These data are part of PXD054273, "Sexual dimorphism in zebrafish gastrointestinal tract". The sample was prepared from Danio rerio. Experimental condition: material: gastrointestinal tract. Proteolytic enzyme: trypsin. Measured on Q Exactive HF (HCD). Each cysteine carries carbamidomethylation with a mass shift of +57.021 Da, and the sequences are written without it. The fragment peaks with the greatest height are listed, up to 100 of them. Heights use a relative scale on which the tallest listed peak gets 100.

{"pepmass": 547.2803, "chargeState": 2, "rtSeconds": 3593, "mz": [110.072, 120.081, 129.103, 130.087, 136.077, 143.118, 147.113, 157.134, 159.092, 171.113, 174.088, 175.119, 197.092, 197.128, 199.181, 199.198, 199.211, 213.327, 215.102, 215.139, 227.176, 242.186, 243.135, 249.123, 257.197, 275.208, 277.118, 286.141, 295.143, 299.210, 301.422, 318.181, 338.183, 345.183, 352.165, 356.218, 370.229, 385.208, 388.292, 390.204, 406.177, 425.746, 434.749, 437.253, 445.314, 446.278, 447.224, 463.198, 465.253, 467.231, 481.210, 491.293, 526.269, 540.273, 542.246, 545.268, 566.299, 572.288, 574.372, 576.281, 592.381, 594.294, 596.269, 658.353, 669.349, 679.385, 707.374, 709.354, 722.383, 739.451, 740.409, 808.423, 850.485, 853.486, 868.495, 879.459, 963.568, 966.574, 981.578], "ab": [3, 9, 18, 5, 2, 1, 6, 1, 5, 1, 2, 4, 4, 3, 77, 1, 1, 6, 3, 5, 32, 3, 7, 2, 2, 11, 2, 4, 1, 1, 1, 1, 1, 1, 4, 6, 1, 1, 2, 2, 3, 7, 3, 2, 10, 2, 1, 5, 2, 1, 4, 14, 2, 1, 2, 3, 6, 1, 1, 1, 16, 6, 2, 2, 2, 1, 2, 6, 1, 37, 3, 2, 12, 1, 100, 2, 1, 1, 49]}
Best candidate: (ac)-TAAVLEEYR (very likely, 90%)
Modified residues: acetylation on the N-terminus | Elemental formula: C48H76N12O17 | Theoretical neutral mass: 1092.5451 Da | Share of listed intensity explained: 6% | From protein: N-acylglucosamine 2-epimerase (renbp, B0S6K7) | Protein positions: 2-10 | Precursor neutral mass: 1092.546 Da
Annotated peaks: 709.35 [y5], 286.14 [b3], 197.09 [b2-H2O], 175.12 [y1], 215.10 [b2], 808.42 [y6], 136.08 [immonium Y], 596.27 [y4], 879.46 [y7], 467.23 [y3], 385.21 [b4], 338.18 [y2]